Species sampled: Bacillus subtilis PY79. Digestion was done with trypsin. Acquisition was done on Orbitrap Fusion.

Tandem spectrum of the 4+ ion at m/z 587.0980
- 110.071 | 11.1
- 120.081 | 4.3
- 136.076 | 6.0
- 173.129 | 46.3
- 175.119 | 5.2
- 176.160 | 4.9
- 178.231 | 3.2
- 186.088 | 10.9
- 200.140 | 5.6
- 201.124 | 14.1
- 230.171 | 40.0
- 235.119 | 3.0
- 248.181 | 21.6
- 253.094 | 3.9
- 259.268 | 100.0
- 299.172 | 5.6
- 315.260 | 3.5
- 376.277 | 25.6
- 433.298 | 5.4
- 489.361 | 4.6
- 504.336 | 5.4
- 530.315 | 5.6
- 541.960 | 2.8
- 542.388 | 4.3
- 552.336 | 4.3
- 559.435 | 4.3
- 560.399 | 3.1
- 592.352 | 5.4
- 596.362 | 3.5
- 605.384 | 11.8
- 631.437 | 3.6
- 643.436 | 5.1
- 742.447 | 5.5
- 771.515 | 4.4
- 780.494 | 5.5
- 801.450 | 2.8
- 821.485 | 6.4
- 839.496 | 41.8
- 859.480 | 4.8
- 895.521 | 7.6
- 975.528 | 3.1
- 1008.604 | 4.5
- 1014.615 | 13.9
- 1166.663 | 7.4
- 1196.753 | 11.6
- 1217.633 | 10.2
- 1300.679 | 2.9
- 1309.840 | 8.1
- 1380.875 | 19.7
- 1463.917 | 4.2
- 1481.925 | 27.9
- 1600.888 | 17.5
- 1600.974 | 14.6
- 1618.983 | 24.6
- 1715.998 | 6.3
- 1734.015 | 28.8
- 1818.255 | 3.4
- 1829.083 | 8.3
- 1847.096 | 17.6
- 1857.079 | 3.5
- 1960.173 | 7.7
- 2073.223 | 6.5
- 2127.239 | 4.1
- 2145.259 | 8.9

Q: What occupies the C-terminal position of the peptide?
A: The residue is lysine (K).

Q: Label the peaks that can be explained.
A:
376.277  y1 +K(tmt)
504.336  y2 +Q
605.384  y3 +T
742.447  y4 +H
839.496  y5 +P
1196.753  y6 +K(tmt)
1309.840  y7 +L
1380.875  y8 +A
1481.925  y9 +T
1618.983  y10 +H
1734.015  y11 +D
1847.096  y12 +I
1960.173  y13 +I
2145.259  y15 +AN
201.124  b2 +SL
821.485  y5-H2O
1463.917  y9-H2O
1600.974  y10-H2O
1715.998  y11-H2O
1829.083  y12-H2O
2127.239  y15-H2O
173.129  a2
186.088  int. AN
235.119  int. PH
253.094  int. DH
299.172  int. LAN
542.388  int. ALK(tmt)
643.436  int. TALK(tmt)
110.071  imm H
230.171  cleaved tag

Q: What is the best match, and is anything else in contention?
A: SLANIIDHTALK(tmt)PHTQK(tmt)
Conf.: 0.99
Next best: n/a

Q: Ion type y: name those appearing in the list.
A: y1, y2, y3, y4, y5, y6, y7, y8, y9, y10, y11, y12, y13 and y15.